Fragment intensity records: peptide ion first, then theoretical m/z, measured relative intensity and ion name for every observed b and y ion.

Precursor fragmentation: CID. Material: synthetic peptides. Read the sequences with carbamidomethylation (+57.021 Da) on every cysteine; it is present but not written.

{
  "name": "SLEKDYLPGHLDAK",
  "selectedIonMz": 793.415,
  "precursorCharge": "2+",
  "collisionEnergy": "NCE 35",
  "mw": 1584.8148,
  "mz": [330.166,333.177,369.201,425.221,446.261,458.261,502.258,507.274,564.788,573.288,583.320,627.330,628.835,640.341,684.843,693.357,720.362,736.351,737.394,749.899,849.435,850.478,946.488,1003.509,1013.541,1128.568,1140.568,1253.652,1256.663,1368.679,1385.706,1439.717],
  "intensity": [0.021,0.026,0.002,0.002,0.037,0.028,0.025,0.001,0.006,0.160,0.034,0.016,0.096,0.059,0.168,0.103,0.131,0.137,1.000,0.025,0.416,0.334,0.020,0.020,0.240,0.282,0.054,0.060,0.042,0.186,0.019,0.014],
  "label": ["b3","y3","y7++","b7++","y4","b4","b9++","y9++","y10++","b5","y5","b11++","y11++","y6","b12++","y12++","b13++","b6","y7","y13++","b7","y8","b8","b9","y9","y10","b10","b11","y11","b12","y12","b13"]
}

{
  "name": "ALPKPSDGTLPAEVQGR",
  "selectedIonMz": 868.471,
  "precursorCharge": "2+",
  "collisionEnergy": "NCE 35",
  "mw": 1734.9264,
  "mz": [282.181,360.199,410.276,434.232,435.246,459.267,507.329,514.280,539.301,588.310,594.361,615.310,639.340,659.347,663.836,709.388,727.884,756.400,766.409,776.410,781.415,832.952,869.484,970.532,980.541,1027.553,1077.594,1142.580,1148.631,1229.612,1277.674,1326.665,1376.742,1454.760,1504.801,1551.812,1561.822],
  "intensity": [0.003,0.010,0.008,0.001,0.001,0.037,0.008,0.002,0.002,0.012,0.004,0.003,0.003,0.009,0.210,0.112,0.025,0.193,0.005,1.000,0.006,0.028,0.001,0.017,0.043,0.283,0.002,0.021,0.006,0.021,0.019,0.560,0.008,0.015,0.004,0.011,0.004],
  "label": ["b3","y3","b4","b9++","y8++","y4","b5","y10++","b11++","y5","b6","y12++","b13++","y6","y13++","b7","y14++","y7","b8","y15++","b16++","y16++","y8","y9","b10","y10","b11","y11","b12","y12","b13","y13","b14","y14","b15","y15","b16"]
}

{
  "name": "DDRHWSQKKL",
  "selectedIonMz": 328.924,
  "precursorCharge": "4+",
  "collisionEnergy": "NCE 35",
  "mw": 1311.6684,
  "mz": [130.102,132.102,194.085,231.061,260.197,262.614,263.825,266.449,302.195,309.135,309.512,351.834,355.654,361.545,387.162,394.532,395.235,399.170,399.888,463.199,463.764,516.350,524.221,527.247,599.328,603.382,710.300,789.462,797.333,926.521],
  "intensity": [0.089,0.039,0.006,0.163,0.076,0.202,0.016,0.014,0.072,0.083,0.198,0.026,0.128,0.521,0.167,1.000,0.712,0.064,0.152,0.051,0.028,0.015,0.092,0.165,0.001,0.023,0.002,0.001,0.001,0.001],
  "label": ["y3+++","y1","b3++","b2","y2","b4++","y6+++","b6+++","y5++","b7+++","y7+++","b8+++","b5++","y8+++","b3","b9+++","y6++","b6++","y9+++","b7++","y7++","y4","b4","b8++","y9++","y5","b5","y6","b6","y7"]
}

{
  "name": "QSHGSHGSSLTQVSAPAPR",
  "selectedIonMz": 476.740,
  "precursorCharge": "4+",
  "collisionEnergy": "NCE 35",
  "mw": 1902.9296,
  "mz": [136.589,172.108,175.119,177.082,212.095,216.098,220.634,231.102,249.109,256.153,260.112,272.172,289.123,299.669,317.638,326.818,343.209,349.203,353.157,360.500,403.187,410.178,413.233,433.181,436.209,440.262,465.220,488.899,511.299,517.934,520.298,521.250,540.247,544.929,563.620,563.814,577.280,592.631,598.331,604.276,635.841,653.810,691.291,697.326,697.399,704.371,732.845,776.397,778.323,781.371,816.890,825.458,865.355,865.416,888.443,978.439],
  "intensity": [0.001,0.001,0.007,0.001,0.007,0.003,0.177,0.002,0.002,0.026,0.001,0.029,0.002,0.045,0.009,0.003,0.020,0.024,0.003,0.016,0.049,0.005,0.016,0.013,0.277,1.000,0.300,0.263,0.111,0.003,0.006,0.005,0.058,0.006,0.008,0.008,0.003,0.013,0.175,0.494,0.006,0.183,0.003,0.091,0.091,0.002,0.106,0.001,0.002,0.002,0.001,0.006,0.001,0.001,0.001,0.001],
  "label": ["y2++","y3++","y1","b3++","b6+++","b2","y4++","b7+++","b5++","y5++","b8+++","y2","b9+++","y6++","b6++","b10+++","y3","y7++","b3","b11+++","b12+++","b4","y8++","b9++","b13+++","y4","b14+++","b15+++","y5","y16+++","y10++","b16+++","b11++","b17+++","y17+++","y11++","b18+++","y18+++","y6","b12++","y13++","b13++","b7","b14++","y7","y14++","b15++","y16++","b8","b16++","b17++","y8","b9","b18++","y18++","b10"]
}

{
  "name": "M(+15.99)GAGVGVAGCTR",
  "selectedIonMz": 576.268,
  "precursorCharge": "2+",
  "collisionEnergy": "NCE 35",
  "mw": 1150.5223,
  "mz": [175.119,205.064,276.101,276.167,332.166,333.123,360.677,410.211,432.191,436.197,438.721,474.240,489.213,493.219,564.256,588.281,659.318,663.324,716.340,720.346,819.414,876.370,876.436,947.473,977.418,1004.494],
  "intensity": [0.005,0.071,0.116,0.116,0.002,0.054,0.001,0.005,0.353,0.036,0.006,0.021,0.040,0.243,0.446,0.055,0.095,0.095,0.013,1.000,0.087,0.346,0.346,0.039,0.017,0.017],
  "label": ["y1","b2","b3","y2","y6++","b4","y7++","y8++","b5","y3","y9++","y10++","b6","y4","y5","b7","b8","y6","b9","y7","y8","b10","y9","y10","b11","y11"]
}

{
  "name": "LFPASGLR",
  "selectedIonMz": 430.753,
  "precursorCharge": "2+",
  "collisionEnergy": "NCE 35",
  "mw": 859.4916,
  "mz": [175.119,216.632,252.150,261.160,288.203,300.677,345.224,358.213,374.211,503.294,516.282,573.303,600.346,686.387,747.415],
  "intensity": [0.005,0.001,0.001,0.244,0.006,1.000,0.010,0.017,0.008,0.016,0.005,0.001,0.655,0.002,0.002],
  "label": ["y1","y4++","y5++","b2","y2","y6++","y3","b3","y7++","y5","b5","b6","y6","b7","y7"]
}

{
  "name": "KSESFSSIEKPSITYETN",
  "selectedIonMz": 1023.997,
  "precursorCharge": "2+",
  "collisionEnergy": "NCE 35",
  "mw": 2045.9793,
  "mz": [345.177,363.151,432.209,498.238,526.214,562.285,579.277,591.288,627.262,654.328,666.309,691.346,710.870,740.346,753.341,761.393,808.396,827.378,842.925,851.912,866.425,907.446,916.433,924.431,957.970,995.468,1052.526,1123.563,1181.568,1220.616,1294.652,1307.648,1381.685,1420.732,1468.717,1521.780,1615.785,1684.843,1702.817,1813.885,1831.860,1918.892],
  "intensity": [0.032,0.028,0.018,0.015,0.059,0.046,0.111,0.015,0.073,0.010,0.073,0.110,0.038,0.024,0.123,0.057,0.010,0.038,0.183,0.021,0.427,0.674,0.016,0.798,0.620,0.754,0.302,1.000,0.242,0.043,0.090,0.076,0.111,0.424,0.131,0.147,0.023,0.069,0.029,0.023,0.016,0.024],
  "label": ["b3","y3","b4","b9++","y4","b10++","b5","y10++","y5","b12++","b6","y12++","b13++","y6","b7","b14++","y14++","y7","b15++","y15++","b8","b16++","y16++","y8","b17++","b9","y9","b10","y10","b11","y11","b12","y12","b13","y13","b14","y14","b15","y15","b16","y16","y17"]
}